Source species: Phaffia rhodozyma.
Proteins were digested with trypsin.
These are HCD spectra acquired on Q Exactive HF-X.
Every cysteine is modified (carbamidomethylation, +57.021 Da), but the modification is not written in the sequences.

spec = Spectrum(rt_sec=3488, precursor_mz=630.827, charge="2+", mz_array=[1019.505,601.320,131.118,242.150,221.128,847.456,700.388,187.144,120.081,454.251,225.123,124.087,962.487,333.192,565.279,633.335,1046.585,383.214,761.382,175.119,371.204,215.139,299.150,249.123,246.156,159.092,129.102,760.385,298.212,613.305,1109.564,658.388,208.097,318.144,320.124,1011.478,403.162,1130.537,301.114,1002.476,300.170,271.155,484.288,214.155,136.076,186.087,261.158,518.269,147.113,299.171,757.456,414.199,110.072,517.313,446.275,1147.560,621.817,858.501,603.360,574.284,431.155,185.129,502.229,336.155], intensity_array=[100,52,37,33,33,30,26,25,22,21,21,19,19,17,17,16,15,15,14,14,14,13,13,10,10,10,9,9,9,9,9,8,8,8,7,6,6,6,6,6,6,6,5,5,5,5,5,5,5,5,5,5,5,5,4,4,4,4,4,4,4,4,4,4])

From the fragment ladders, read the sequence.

Precursor at m/z 630.827 and 2+, hence neutral mass 1259.639 Da.

The y-ion series, read from the C-terminus, with a start of 19.018 (water plus a proton):
y1 175.119: +156.101 = R
y2 246.156: +71.037 = A
y3 383.214: +137.058 = H
y4 454.251: +71.037 = A
y5 601.320: +147.069 = F
y6 700.388: +99.068 = V
y7 847.456: +147.068 = F
y8 962.487: +115.031 = D
y9 1019.505: +57.018 = G
y10 1147.560: +128.055 = Q
MH+ - last y ion: 113.09 = L/I

b-ion ladder, read starting at the N-terminus, from a single proton (1.007):
b2 242.150: +241.143 = perhaps L/I + Q (order unknown)
b3 299.171: +57.021 = G
b4 414.199: +115.028 = D

The matching sequence is LQGDFVFAHAR, which has a calculated mass of 1259.641 Da. The ladders do not distinguish L from I.

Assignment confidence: firm, 99%
Fragment ions:
1019.51 y9
601.32 y5
242.15 b2
847.46 y7
700.39 y6
120.08 immonium F
454.25 y4
225.12 b2-NH3
962.49 y8
565.28 y10-H2O²⁺
383.21 y3
175.12 y1
246.16 y2
320.12 int GDF
1130.54 y10-NH3
301.11 int QGD
1002.48 y9-NH3
214.16 a2
186.09 int QG
299.17 b3
414.20 b4
110.07 immonium H
1147.56 y10
621.82 parent-H2O²⁺
574.28 y10²⁺